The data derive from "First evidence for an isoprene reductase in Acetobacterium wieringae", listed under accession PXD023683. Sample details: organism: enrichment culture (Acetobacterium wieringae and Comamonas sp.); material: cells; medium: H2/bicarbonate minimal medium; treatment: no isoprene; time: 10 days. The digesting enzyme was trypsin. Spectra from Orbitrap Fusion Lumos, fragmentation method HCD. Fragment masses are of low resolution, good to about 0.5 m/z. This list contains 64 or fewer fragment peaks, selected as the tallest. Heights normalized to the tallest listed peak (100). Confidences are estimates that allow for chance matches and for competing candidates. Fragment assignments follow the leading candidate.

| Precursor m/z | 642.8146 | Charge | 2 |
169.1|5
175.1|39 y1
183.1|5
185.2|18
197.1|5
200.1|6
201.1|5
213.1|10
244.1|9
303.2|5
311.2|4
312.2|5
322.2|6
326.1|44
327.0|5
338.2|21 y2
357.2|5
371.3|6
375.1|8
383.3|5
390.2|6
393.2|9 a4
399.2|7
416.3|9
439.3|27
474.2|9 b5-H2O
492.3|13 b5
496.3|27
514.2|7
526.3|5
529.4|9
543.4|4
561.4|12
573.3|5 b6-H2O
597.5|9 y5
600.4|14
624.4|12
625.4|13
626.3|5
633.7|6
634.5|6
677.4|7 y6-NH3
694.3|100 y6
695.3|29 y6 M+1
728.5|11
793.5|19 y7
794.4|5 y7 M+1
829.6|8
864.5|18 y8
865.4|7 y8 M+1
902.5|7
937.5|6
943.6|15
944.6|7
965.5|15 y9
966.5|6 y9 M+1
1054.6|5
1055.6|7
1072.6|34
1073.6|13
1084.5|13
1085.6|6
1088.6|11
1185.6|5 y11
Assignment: VGYTAVPGSDYR, 99%
Modifications: none
Calculated monoisotopic mass: 1283.6146 Da
Explained intensity: 40%
Bonds covered: 8 of 11
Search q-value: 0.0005
Measured neutral mass: 1283.615 Da
Order taken from the database: G2-Y3, G8-D10